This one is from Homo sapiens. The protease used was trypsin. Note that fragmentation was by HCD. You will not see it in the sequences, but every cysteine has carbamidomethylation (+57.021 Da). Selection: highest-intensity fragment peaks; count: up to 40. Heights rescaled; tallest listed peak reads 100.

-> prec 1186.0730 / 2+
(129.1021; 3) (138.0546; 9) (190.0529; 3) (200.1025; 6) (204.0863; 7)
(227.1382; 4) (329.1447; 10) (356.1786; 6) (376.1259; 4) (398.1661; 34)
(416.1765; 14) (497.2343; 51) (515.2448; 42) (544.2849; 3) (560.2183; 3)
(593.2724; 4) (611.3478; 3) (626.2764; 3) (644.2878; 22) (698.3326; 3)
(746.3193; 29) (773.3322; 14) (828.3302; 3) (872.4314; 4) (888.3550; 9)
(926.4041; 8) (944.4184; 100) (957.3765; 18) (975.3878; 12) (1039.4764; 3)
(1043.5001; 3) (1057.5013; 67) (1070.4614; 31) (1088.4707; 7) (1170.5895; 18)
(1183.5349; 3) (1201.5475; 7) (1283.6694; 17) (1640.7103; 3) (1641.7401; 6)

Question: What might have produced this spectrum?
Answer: [+42.0106]-SAQSVEEDSILIIPTPDEEEK [99%]

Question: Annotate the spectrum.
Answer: 129.10: y1-H2O, 200.10: internal AQ, 329.14: b3, 398.17: b4-H2O, 416.18: b4, 497.23: b5-H2O, 515.24: b5, 626.28: b6-H2O, 644.29: b6, 746.32: y6, 773.33: b7, 888.36: b8, 926.40: y8-H2O, 944.42: y8, 957.38: b9-H2O, 975.39: b9, 1057.50: y9, 1070.46: b10-H2O, 1088.47: b10, 1170.59: y10, 1183.53: b11-H2O, 1201.55: b11, 1283.67: y11

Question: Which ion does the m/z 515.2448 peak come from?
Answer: mz=515.2448; ion=b5; description=the first 5 residues (SAQSV), charge 1+

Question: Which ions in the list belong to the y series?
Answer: y6, y8, y9, y10 and y11.